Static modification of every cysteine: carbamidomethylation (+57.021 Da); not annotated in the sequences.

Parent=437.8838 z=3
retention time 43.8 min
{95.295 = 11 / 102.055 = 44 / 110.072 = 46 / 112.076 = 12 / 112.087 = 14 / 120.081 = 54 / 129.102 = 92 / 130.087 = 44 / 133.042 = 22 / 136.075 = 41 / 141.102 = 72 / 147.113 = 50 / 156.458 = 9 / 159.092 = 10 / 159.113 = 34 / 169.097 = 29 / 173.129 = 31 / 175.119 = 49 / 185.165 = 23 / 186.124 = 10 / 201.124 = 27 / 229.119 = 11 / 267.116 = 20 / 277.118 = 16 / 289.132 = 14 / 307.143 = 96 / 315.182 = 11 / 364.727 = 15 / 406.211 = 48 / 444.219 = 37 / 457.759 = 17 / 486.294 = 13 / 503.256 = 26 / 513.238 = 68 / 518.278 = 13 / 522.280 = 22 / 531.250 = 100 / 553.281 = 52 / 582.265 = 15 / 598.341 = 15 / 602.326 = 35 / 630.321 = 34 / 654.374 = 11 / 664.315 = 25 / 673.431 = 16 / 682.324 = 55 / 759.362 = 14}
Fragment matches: b5 = 531.250 | y2 = 307.143 | y1-H2O = 129.102 | b5-H2O = 513.238 | y5 = 682.324 | immonium F = 120.081 | y4 = 553.281 | y1 = 147.113 | y3 = 406.211 | immonium E = 102.055 | y1-NH3 = 130.087 | b4 = 444.219 | a6 = 602.326 | b6 = 630.321 | VE-CO internal = 201.124 | b9++ = 503.256 | y5-H2O = 664.315 | immonium C(cam) = 133.042 | EF internal = 277.118 | b7 = 759.362 | y2-H2O = 289.132 | immonium R-NH3 = 112.087 | VE internal = 229.119
ID: RTGESVEFVCK (prob. 99%)
Molecular formula: C55H90N16O19S
Theoretical neutral mass: 1310.6289 Da
Share of listed intensity explained: 64%
Bonds covered: 7 of 10
Protein match: Complement factor H (CFH, P08603)
Protein positions: 1192-1202
Protein's organism: Homo sapiens
Observed mass: 1310.630 Da
Specificity: one end was not made by the enzyme

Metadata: Taxon: Homo sapiens. Sample conditions: material: wound fluid; clinical group: fingertip amputation wound; treatment: silicone finger cap. Protease: trypsin. MS/MS acquired on Q Exactive HF.